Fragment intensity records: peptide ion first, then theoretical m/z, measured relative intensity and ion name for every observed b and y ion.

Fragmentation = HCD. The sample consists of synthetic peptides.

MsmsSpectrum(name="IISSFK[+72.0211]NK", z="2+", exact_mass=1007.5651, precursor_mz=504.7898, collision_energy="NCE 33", ions=[(147.113, 3, "y1"), (227.175, 16, "b2"), (261.156, 17, "y2"), (314.207, 2, "b3"), (348.190, 4, "y5++"), (461.272, 17, "y3"), (608.340, 11, "y4"), (695.372, 11, "y5"), (782.404, 100, "y6"), (895.488, 16, "y7")])

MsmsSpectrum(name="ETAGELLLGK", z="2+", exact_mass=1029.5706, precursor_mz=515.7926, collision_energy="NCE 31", ions=[(147.113, 100, "y1"), (204.134, 84, "y2"), (231.098, 31, "b2"), (302.135, 2, "b3"), (317.218, 79, "y3"), (359.156, 2, "b4"), (400.747, 10, "y8++"), (430.302, 31, "y4"), (451.271, 5, "y9++"), (488.199, 4, "b5"), (543.386, 36, "y5"), (601.283, 47, "b6"), (672.429, 13, "y6"), (729.451, 57, "y7"), (800.488, 42, "y8"), (827.451, 2, "b8"), (901.535, 24, "y9")])

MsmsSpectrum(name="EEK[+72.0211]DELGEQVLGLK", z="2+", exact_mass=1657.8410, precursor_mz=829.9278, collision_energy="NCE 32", ions=[(147.113, 34, "y1"), (259.092, 10, "b2"), (260.197, 5, "y2"), (317.218, 35, "y3"), (430.302, 25, "y4"), (437.195, 1, "b7++"), (459.209, 15, "b3"), (529.371, 8, "y5"), (574.235, 4, "b4"), (615.280, 1, "b10++"), (657.429, 9, "y6"), (700.885, 5, "y12++"), (765.406, 1, "y13++"), (786.472, 10, "y7"), (816.362, 2, "b6"), (843.493, 100, "y8"), (956.578, 28, "y9"), (1085.620, 25, "y10"), (1200.647, 37, "y11"), (1400.763, 6, "y12"), (1512.743, 1, "b13"), (1529.806, 3, "y13")])

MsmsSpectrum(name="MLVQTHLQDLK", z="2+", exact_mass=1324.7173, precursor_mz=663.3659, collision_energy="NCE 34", ions=[(147.113, 32, "y1"), (245.132, 100, "b2"), (260.197, 59, "y2"), (344.200, 15, "b3"), (375.224, 12, "y3"), (377.216, 2, "y6++"), (427.740, 4, "y7++"), (472.259, 2, "b4"), (491.769, 6, "y8++"), (503.282, 19, "y4"), (533.771, 1, "b9++"), (541.304, 18, "y9++"), (573.307, 3, "b5"), (597.846, 9, "y10++"), (616.366, 25, "y5"), (710.365, 9, "b6"), (753.425, 32, "y6"), (823.449, 7, "b7"), (854.473, 53, "y7"), (951.508, 5, "b8"), (982.532, 37, "y8"), (1066.535, 29, "b9"), (1081.600, 53, "y9"), (1179.619, 4, "b10"), (1194.684, 7, "y10")])

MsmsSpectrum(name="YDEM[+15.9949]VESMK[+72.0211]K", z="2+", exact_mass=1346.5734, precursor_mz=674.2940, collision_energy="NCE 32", ions=[(147.113, 45, "y1"), (279.098, 79, "b2"), (347.229, 52, "y2"), (408.140, 39, "b3"), (470.728, 3, "y7++"), (478.269, 22, "y3"), (535.249, 1, "y8++"), (555.176, 41, "b4"), (565.301, 69, "y4"), (592.762, 1, "y9++"), (654.244, 6, "b5"), (694.344, 100, "y5"), (783.287, 2, "b6"), (793.412, 68, "y6"), (870.319, 1, "b7"), (940.448, 26, "y7"), (1001.359, 1, "b8"), (1069.490, 15, "y8"), (1184.517, 29, "y9")])